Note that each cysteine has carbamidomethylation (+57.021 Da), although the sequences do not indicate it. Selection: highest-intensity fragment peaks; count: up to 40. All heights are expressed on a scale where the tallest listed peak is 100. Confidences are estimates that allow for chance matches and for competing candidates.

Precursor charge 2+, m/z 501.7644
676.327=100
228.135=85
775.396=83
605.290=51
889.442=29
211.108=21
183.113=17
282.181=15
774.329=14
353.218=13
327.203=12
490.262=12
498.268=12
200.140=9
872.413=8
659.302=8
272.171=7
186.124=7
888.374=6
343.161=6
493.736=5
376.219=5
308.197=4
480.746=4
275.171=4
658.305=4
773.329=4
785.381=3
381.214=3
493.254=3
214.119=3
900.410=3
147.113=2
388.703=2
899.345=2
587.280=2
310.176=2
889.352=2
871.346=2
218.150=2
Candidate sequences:
  LNVADNTGAK, 99%
Modified residues: none
Formula: C41H71N13O16
Monoisotopic mass: 1001.5142 Da
Explained intensity: 79%
Bond coverage: 9 of 9
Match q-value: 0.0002
Protein: Large ribosomal subunit protein uL14 (rplN, Q3ZZL4)
Organism: Dehalococcoides mccartyi
Observed mass: 1001.514 Da
Order not fixed by the main ion series: none
Identified fragments: y1 = 147.113 | internal NV-CO = 186.124 | a2 = 200.140 | b2-NH3 = 211.108 | internal NV = 214.119 | y2 = 218.150 | b2 = 228.135 | y3 = 275.171 | b3-NH3 = 310.176 | b3 = 327.203 | y4 = 376.219 | b4-NH3 = 381.214 | y5 = 490.262 | prec-NH3++ = 493.254 | y6-H2O = 587.280 | y6 = 605.290 | y7-NH3 = 659.302 | y7 = 676.327 | y8 = 775.396 | b8 = 785.381 | y9-NH3 = 872.413 | y9 = 889.442

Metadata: The sample was taken from Dehalococcoides mccartyi CBDB1. The sample: strain: CBDB1; material: cells; medium: carbonate-buffered synthetic medium with acetate, hydrogen and 1,2,3-trichlorobenzene. The digestion used trypsin.